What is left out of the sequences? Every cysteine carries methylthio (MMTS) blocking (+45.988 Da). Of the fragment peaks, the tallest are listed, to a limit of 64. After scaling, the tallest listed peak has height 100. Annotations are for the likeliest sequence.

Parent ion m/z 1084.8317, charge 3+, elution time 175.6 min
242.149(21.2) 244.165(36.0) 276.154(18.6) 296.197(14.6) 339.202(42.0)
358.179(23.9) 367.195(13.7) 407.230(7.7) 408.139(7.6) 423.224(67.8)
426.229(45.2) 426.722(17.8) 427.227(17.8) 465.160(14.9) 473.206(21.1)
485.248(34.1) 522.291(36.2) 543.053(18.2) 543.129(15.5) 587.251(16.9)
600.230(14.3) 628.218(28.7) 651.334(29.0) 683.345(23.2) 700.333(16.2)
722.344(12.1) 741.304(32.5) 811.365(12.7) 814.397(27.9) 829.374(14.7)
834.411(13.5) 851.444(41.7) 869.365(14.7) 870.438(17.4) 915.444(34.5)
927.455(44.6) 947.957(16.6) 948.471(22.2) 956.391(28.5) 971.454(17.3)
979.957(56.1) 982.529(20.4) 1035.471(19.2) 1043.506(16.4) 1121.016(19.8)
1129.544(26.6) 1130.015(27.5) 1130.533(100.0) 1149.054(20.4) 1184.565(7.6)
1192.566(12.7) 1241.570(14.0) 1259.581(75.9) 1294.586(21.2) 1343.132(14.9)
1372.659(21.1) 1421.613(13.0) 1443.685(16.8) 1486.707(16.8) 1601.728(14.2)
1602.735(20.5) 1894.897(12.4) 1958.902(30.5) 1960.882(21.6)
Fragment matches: 276.154 is y(2) | 423.224 is y(3) | 522.291 is y(4) | 651.334 is y(5) | 814.397 is y(6) | 915.444 is y(7) | 1043.506 is y(8) | 1130.533 is y(9) | 1259.581 is y(10) | 1372.659 is y(11) | 1486.707 is y(12) | 1601.728 is y(13) | 1958.902 is y(16) | 979.957 is y(16)++ | 1149.054 is y(19)++ | 1192.566 is y(20)++ | 465.160 is b(4) | 628.218 is b(5) | 741.304 is b(6) | 869.365 is b(7) | 956.391 is b(8) | 1294.586 is b(11) | 1241.570 is y(10)-H2O | 1894.897 is y(16)-CH4SO | 947.957 is y(16)-CH4SO++ | 1035.471 is y(17)-NH3++ | 600.230 is a(5) | 242.149 is internal LQ | 339.202 is internal PLQ | 358.179 is internal PLM[Oxidation] | 408.139 is internal YED | 473.206 is internal PLM[Oxidation]D | 587.251 is internal PLM[Oxidation]DN | 700.333 is internal PLM[Oxidation]DNL | 1602.735 is y(13) 13C
Peptide call: GYEDYLQSPLQPLM[Oxidation]DNLESQTYEVFEK 0.99
Elemental formula: C145H214N32O51S | Monoisotopic mass: 3251.4856 Da | Intensity explained: 61% | Bonds covered: 18 of 26 | Neutral mass: 3251.473 Da | Order taken from the database: G1-D4, P9-Q11, P12-M14, E26-K27

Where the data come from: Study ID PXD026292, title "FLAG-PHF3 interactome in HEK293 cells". In terms of species, the sample is from Homo sapiens. The study identifies PHF3 as a reader of the phosphorylated RNA polymerase II C-terminal domain and a regulator of transcription and mRNA stability. This dataset maps the PHF3 interactome: FLAG-tagged PHF3 was transiently expressed in HEK293T cells and immunoprecipitated with anti-FLAG beads, with empty-vector immunoprecipitations as controls, across several independent experiments. The sample: strain: HEK293T; material: cells (anti-FLAG immunoprecipitate); time: 48 h after transfection; extract: glycine eluate, trypsin digest. The digesting enzyme was trypsin. Fragment spectra were generated by HCD and measured on Q Exactive.